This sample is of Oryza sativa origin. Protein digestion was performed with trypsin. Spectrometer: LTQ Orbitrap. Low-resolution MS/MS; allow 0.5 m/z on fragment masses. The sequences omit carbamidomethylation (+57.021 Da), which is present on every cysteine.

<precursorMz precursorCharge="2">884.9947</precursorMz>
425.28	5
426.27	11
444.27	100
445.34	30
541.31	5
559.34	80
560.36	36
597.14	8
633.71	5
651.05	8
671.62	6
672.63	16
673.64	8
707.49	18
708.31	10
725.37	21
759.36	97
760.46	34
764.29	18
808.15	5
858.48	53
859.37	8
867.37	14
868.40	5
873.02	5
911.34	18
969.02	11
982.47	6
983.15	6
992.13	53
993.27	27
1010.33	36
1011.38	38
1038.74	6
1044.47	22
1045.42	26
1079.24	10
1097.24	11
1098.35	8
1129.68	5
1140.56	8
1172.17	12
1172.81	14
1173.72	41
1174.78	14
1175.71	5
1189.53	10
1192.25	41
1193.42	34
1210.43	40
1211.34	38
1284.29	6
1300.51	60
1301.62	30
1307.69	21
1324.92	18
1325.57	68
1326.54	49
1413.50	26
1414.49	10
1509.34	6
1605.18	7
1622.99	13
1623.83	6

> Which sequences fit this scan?
ELLIQQWVSLDPSIK [almost certain, 99%]

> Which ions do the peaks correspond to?
y4-H2O (426.27), y4 (444.27), y4+i (445.34), y5-H2O (541.31), y5 (559.34), y5+i (560.36), b5 (597.14), y11^2 (651.05), y12^2 or b6-H2O (707.49), b6 (725.37), y7 (759.36), y7+i (760.46), y13^2 (764.29), y8 (858.48), y8+i (859.37), b7 (911.34), a8 (982.47), b8 (1010.33), y9 (1044.47), y10 (1172.81), b10 (1210.43), b10+i (1211.34), y11 (1300.51), y11+i (1301.62), b11-H2O (1307.69), b11 (1325.57), b11+i (1326.54), y12 (1413.50), y12+i (1414.49), b14 or y14-NH3 (1622.99)

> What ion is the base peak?
The peak at m/z 444.27 is the ion y4, which here means the last 4 residues (PSIK), charge 1+.

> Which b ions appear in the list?
b5, b6, b7, b8, b10 and b11.

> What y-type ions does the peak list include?
y4, y5, y7, y8, y9, y10, y11, y12 and y13.